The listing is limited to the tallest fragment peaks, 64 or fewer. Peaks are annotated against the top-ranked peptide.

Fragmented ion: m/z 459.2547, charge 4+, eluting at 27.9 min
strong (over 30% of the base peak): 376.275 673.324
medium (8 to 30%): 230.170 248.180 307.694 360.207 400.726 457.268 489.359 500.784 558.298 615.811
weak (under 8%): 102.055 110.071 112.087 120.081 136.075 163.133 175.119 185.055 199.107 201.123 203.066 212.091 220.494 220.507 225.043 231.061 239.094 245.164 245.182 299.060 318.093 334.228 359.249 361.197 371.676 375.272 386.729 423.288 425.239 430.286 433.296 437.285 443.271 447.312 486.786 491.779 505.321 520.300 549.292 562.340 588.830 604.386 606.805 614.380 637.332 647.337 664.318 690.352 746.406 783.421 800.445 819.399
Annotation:
* 376.275 = y1
* 673.324 = b10++
* 615.811 = b9++
* 558.298 = b8++
* 400.726 = b5++
* 230.170 = cleaved tag
* 489.359 = y2
* 457.268 = b6++
* 307.694 = b3++
* 360.207 = y4++
* 500.784 = b7++
* 201.123 = IS internal
* 245.182 = y2++
* 491.779 = b7-H2O++
* 203.066 = SD internal
* 664.318 = b10-H2O++
* 231.061 = DD internal
* 783.421 = b5-NH3
* 604.386 = y3
* 614.380 = b3
* 800.445 = b5
* 359.249 = y1-NH3
* 185.055 = SD-H2O internal
* 606.805 = b9-H2O++
* 102.055 = immonium E
* 549.292 = b8-H2O++
* 318.093 = SDD internal
* 112.087 = immonium R-NH3
Possible identities:
  [TMT6plex]-RLDGEISDDDLK[TMT6plex] - very high, 99%
Modifications: a TMT 6/10/11-plex tag on the N-terminus and a TMT 6/10/11-plex tag on K12
Calculated monoisotopic mass: 1832.9886 Da
Precursor mass error: +0.6 ppm
Explained intensity: 73%
Bond coverage: 8 of 11
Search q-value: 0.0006
Organism: Oceanidesulfovibrio marinus
Neutral mass: 1832.990 Da

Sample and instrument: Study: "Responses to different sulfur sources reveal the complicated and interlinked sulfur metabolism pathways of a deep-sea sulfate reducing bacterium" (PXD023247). The specimen is from Oceanidesulfovibrio marinus. Conditions of this sample: run type: fraction series; strain: CS1; material: cells. Proteolysis: trypsin. Run on Q Exactive Plus, fragmented with HCD.